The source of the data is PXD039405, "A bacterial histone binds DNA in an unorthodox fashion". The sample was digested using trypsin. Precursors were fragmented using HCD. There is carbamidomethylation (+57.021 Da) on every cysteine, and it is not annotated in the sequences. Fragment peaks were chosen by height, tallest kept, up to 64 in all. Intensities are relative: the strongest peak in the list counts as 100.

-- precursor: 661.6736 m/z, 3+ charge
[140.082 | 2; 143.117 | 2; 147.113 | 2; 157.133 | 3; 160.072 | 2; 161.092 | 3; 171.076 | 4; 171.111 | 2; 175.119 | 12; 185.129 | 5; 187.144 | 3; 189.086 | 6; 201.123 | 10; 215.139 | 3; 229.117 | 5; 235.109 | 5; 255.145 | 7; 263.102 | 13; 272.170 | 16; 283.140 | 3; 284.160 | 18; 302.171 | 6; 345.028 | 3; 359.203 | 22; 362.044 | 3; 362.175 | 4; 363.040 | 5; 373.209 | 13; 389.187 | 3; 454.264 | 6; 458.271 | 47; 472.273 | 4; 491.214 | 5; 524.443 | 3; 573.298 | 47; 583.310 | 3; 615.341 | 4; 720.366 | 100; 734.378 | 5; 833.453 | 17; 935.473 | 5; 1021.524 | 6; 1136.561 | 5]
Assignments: y1 175.119 | y2 272.170 | y3 359.203 | y4 458.271 | y5 573.298 | y6 720.366 | y7 833.453 | y9 1021.524 | y10 1136.561 | b2 189.086 | b3 302.171 | b4 373.209 | b5 472.273 | b7 734.378 | y2-NH3 255.145 | b2-H2O 171.076 | b3-H2O 284.160 | b5-H2O 454.264 | a2 161.092 | internal AV-CO 143.117 | internal LA-CO 157.133 | internal AV 171.111 | internal LA 185.129 | internal TL-CO 187.144 | internal SL 201.123 | internal TL 215.139 | internal DL 229.117 | internal FD-CO 235.109 | internal FD 263.102 | internal FDLD 491.214
Peptide: TSLAVFDLDSTLFDVSPR
P(correct): 99%
Formula: C89H139N21O30 | Precursor error: -0.4 ppm | Explained intensity: 90% | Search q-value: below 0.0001 | Organism: Bdellovibrio bacteriovorus | Precursor neutral mass: 1981.999 Da | Residues the ladder does not order: T1-S2, F6-D7, S10-T11